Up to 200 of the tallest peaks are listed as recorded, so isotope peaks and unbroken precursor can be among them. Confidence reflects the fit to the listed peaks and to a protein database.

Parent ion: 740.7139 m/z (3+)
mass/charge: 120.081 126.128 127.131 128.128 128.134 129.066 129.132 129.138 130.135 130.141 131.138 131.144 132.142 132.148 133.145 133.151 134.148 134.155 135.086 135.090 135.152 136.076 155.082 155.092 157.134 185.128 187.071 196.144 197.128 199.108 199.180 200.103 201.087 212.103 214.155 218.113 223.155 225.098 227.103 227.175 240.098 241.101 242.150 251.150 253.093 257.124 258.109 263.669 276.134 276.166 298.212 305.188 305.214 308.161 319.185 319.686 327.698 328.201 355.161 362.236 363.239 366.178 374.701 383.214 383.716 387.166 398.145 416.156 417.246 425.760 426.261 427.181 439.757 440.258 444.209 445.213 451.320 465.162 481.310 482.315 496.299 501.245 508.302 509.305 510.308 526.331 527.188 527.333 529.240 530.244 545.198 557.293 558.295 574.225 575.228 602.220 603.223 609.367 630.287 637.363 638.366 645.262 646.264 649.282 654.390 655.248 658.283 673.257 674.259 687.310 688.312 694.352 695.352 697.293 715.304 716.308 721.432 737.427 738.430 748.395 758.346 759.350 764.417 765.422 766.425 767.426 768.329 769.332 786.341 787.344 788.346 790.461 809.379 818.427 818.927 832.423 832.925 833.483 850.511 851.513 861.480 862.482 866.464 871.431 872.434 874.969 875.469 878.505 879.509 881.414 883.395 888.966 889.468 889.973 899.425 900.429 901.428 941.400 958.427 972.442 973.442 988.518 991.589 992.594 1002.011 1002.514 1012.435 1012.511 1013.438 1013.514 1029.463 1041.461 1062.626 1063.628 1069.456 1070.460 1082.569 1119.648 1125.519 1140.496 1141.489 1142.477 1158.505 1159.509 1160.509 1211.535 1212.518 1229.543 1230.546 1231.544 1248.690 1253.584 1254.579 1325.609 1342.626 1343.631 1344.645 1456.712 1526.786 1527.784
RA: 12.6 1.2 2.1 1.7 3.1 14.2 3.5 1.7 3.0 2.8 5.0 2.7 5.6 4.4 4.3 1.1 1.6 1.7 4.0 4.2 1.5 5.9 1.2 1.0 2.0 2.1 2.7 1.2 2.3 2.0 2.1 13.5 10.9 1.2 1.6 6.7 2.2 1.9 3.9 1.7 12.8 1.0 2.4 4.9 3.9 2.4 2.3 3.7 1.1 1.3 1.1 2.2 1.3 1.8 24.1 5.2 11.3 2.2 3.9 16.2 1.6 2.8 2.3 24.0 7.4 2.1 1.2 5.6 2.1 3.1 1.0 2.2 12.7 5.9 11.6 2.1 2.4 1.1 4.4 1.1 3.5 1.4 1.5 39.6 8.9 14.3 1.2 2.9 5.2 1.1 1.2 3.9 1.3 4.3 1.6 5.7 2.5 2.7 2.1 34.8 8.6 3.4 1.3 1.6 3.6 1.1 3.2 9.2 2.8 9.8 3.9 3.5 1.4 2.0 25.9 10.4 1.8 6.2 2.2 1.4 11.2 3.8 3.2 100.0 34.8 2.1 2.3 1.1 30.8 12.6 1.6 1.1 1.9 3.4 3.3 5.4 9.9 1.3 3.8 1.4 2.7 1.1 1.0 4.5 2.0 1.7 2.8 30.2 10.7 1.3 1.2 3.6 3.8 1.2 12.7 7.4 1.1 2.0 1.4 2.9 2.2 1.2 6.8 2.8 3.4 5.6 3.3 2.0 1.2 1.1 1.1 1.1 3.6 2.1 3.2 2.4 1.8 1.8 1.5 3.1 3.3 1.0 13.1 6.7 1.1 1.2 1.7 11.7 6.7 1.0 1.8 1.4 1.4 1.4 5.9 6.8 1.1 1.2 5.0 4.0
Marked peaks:
* 120.081 = imm. F
* 126.128 = reporter ion
* 127.131 = reporter ion
* 128.128 = reporter ion
* 128.134 = reporter ion
* 129.066 = int. AG
* 129.132 = reporter ion
* 129.138 = reporter ion
* 130.135 = reporter ion
* 130.141 = reporter ion
* 131.138 = reporter ion
* 131.144 = reporter ion
* 132.142 = reporter ion
* 132.148 = reporter ion
* 133.145 = reporter ion
* 133.151 = reporter ion
* 134.148 = reporter ion
* 134.155 = reporter ion
* 135.152 = reporter ion
* 136.076 = imm. Y
* 157.134 = int. LA-CO
* 185.128 = int. LA
* 187.071 = int. GE
* 199.108 = int. PE-CO
* 199.180 = int. IL-CO
* 200.103 = y_2-H2O+
* 201.087 = y_2-NH3+
* 214.155 = int. QI-CO
* 218.113 = y_2+
* 223.155 = int. HL-CO
* 225.098 = int. DH-CO
* 227.103 = int. PE
* 227.175 = int. IL
* 240.098 = int. EQ-H2O
* 241.101 = int. EQ-H2O isotope
* 242.150 = int. QI
* 251.150 = int. HL
* 253.093 = int. DH
* 257.124 = int. QQ
* 258.109 = int. EQ
* 276.134 = int. FQ
* 298.212 = int. ILA
* 305.214 = intact tag
* 355.161 = int. PEQ
* 362.236 = b_1+
* 363.239 = b_1+ isotope
* 366.178 = int. DHL
* 416.156 = int. YDH
* 427.181 = y_4-NH3+
* 444.209 = y_4+
* 445.213 = y_4+ isotope
* 465.162 = int. GEYD
* 481.310 = a_2+
* 482.315 = a_2+ isotope
* 509.305 = b_2+
* 510.308 = b_2+ isotope
* 529.240 = int. YDHL
* 530.244 = int. YDHL isotope
* 545.198 = int. EYDH
* 557.293 = y_5+
* 558.295 = y_5+ isotope
* 609.367 = a_3+
* 637.363 = b_3+
* 638.366 = b_3+ isotope
* 694.352 = y_6+
* 695.352 = y_6+ isotope
* 737.427 = a_4+
* 738.430 = a_4+ isotope
* 748.395 = b_4-NH3+
* 765.422 = b_4+
* 766.425 = b_4+ isotope
* 767.426 = b_4+ 2nd isotope
* 809.379 = y_7+
* 832.423 = b_12++
* 832.925 = b_12++ isotope
* 850.511 = a_5+
* 851.513 = a_5+ isotope
* 861.480 = b_5-NH3+
* 862.482 = b_5-NH3+ isotope
* 878.505 = b_5+
* 879.509 = b_5+ isotope
* 888.966 = b_13++
* 889.468 = b_13++ isotope
* 889.973 = b_13++ 2nd isotope
* 972.442 = y_8+
* 973.442 = y_8+ isotope
* 991.589 = b_6+
* 992.594 = b_6+ isotope
* 1002.011 = b_15++
* 1002.514 = b_15++ isotope
* 1062.626 = b_7+
* 1063.628 = b_7+ isotope
* 1119.648 = b_8+
* 1140.496 = y_10-H2O+
* 1141.489 = y_10-NH3+
* 1158.505 = y_10+
* 1159.509 = y_10+ isotope
* 1160.509 = y_10+ 2nd isotope
* 1211.535 = y_11-H2O+
* 1212.518 = y_11-NH3+
* 1229.543 = y_11+
* 1230.546 = y_11+ isotope
* 1231.544 = y_11+ 2nd isotope
* 1248.690 = b_9+
* 1325.609 = y_12-NH3+
* 1342.626 = y_12+
* 1343.631 = y_12+ isotope
* 1344.645 = y_12+ 2nd isotope
* 1526.786 = b_11+
* 1527.784 = b_11+ isotope
Candidate peptides: {"[TMTpro]-GFQQILAGEYDHLPEQA": "99%"}
Modifications: a TMTpro tag on the N-terminus
Molecular formula: C94[13C]7H151N23[15N]2O31
Error: +0.7 ppm
Explained intensity: 63%
Bond coverage: 14 of 16
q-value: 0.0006
Taxon: Mus musculus
Precursor neutral mass: 2219.120 Da

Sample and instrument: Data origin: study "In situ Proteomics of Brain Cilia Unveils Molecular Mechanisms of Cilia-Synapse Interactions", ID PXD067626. Sampled organism(s): Mus musculus. Conditions of this sample: extract: streptavidin-enriched biotinylated proteins; fraction: fraction 4. Proteins were subjected to digestion with trypsin. Fragmentation = HCD.